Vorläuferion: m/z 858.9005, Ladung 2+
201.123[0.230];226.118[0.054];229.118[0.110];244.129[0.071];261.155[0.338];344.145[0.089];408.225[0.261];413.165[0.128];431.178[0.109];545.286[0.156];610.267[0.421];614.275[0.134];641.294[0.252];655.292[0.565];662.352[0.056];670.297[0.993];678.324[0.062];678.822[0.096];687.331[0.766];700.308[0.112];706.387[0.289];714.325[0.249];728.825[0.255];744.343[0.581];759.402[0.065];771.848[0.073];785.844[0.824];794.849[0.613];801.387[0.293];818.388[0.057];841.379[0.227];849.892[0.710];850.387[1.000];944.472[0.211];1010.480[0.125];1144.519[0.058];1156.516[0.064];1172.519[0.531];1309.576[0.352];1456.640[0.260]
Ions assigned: [(201.123, "a2"), (229.118, "b2"), (244.129, "y2-NH3"), (261.155, "y2"), (344.145, "b3"), (408.225, "y3"), (413.165, "b4-H2O"), (431.178, "b4"), (545.286, "y4"), (655.292, "b11 2+"), (678.324, "y11-H2O 2+"), (678.822, "y11-NH3 2+"), (687.331, "y11 2+"), (728.825, "b12 2+"), (785.844, "b13 2+"), (801.387, "y13 2+"), (849.892, "precursor-H2O 2+"), (850.387, "precursor-NH3 2+"), (944.472, "y7"), (1144.519, "a10"), (1156.516, "y9-NH3"), (1172.519, "b10"), (1309.576, "b11"), (1456.640, "b12")]
Possible sequences: {"DIDSINDRNEHFNK": 0.99}
Modifications: none
Precursor mass error: +0.1 ppm
Intensity explained: 64%
Bond coverage: 9 of 13
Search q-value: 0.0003

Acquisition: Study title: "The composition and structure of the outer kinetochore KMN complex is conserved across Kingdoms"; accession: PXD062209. The sample analysed here came from Arabidopsis thaliana. Recorded for this sample: material: cell suspension culture; extract: GSrhino affinity purification, on-bead digest. Proteolysis was carried out with trypsin. Data acquired on Q Exactive.